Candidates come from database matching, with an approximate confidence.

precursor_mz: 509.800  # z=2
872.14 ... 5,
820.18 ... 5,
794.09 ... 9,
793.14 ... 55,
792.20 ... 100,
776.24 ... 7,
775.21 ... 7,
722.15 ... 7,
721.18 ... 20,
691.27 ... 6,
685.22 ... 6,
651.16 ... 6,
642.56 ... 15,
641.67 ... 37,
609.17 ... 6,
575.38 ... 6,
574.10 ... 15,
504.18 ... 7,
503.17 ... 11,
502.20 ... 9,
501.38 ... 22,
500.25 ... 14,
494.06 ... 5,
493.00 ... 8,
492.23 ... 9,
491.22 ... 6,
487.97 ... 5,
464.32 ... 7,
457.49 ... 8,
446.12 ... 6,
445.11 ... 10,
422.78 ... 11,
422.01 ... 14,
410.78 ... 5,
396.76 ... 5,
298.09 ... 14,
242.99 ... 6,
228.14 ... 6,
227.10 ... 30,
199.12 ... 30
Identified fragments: y6 721.18; y7 +A 792.20; y7^2 396.76; b2 +LI 227.10; b3 +A 298.09; y2-NH3 242.99; y7-NH3 775.21; a2 199.12; y4 or b4 445.11; y5 or b5 574.10; precursor-NH3^2 501.38; y6+i 722.15; y7+i 793.14
Potential peptides:
1. LIAFEGQLK | 98%
Mods: none
Explained intensity: 57%
Backbone bonds with an ion: 2 of 8
Measured neutral mass: 1017.585 Da
Residues the ladder does not order: F4-K9

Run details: The digest was prepared with trypsin. MS2 fragmentation method: CID. Fragment masses are of low resolution, good to about 0.5 m/z.